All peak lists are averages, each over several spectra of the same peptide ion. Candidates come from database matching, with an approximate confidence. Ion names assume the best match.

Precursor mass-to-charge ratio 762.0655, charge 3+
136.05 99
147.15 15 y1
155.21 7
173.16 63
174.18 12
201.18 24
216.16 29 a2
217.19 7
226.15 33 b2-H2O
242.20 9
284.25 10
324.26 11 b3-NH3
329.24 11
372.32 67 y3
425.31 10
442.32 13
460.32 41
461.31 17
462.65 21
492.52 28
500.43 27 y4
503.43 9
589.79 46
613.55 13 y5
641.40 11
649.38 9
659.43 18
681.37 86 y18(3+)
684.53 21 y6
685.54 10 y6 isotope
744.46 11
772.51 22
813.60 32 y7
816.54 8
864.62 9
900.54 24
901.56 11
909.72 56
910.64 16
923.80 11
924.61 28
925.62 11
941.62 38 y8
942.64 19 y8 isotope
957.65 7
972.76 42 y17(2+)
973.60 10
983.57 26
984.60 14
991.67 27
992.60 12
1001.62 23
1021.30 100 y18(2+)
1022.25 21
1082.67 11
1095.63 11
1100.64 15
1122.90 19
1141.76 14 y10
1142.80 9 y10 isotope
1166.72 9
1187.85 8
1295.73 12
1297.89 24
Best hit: NEPPETFSLQTVQEAIKPQK, probability 99%
Modifications: none | Molecular formula: C101H162N26O34 | Monoisotopic mass: 2283.1747 Da | Intensity explained: 38%

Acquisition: The origin of the sample is Zea mays. Fragmentation was carried out by HCD. The fragment scans are low resolution (about ±0.5 m/z).